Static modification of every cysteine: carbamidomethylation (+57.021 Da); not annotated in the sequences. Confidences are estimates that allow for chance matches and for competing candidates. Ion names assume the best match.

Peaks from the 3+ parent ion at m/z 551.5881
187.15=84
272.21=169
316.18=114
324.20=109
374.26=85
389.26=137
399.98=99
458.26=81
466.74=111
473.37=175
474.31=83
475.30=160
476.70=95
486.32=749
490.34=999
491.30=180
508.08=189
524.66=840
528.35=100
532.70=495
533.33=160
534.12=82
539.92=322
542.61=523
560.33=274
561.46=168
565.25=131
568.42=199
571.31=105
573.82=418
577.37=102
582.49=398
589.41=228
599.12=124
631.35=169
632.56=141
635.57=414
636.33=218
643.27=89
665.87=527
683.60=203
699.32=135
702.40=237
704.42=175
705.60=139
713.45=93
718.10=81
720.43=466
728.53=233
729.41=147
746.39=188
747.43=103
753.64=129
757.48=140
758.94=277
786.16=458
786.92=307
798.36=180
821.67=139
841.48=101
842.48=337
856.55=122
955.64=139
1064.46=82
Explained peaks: y3 = 389.26; y4-NH3 = 473.37; b7++ = 475.30; y4 = 490.34; y4 M+1 = 491.30; b8++ = 532.70; y5-H2O = 571.31; b9++ = 582.49; y5 = 589.41; b11++ = 683.60; y6 = 704.42; y12++ = 753.64; b8 = 1064.46
Match: FEHCNFNDVTTRL (prob. 99%)
Modifications: only the fixed ones; Chemical formula: C71H105N21O23S; Cleavages seen: 6 of 12; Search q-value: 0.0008; Protein: CD59 glycoprotein (CD59, P13987); Organism: Homo sapiens; Measured neutral mass: 1651.742 Da; Specificity: one end was not made by the enzyme

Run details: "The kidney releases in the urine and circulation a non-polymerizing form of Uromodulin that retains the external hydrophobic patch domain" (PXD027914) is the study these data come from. The origin of the sample is Homo sapiens. Conditions of this sample: method: Orbitrap Fusion Lumos, trypsin digest, CID. Enzymatic digestion was performed using trypsin. Dissociation method: CID. Fragments were measured at unit resolution, so match them within 0.5 m/z.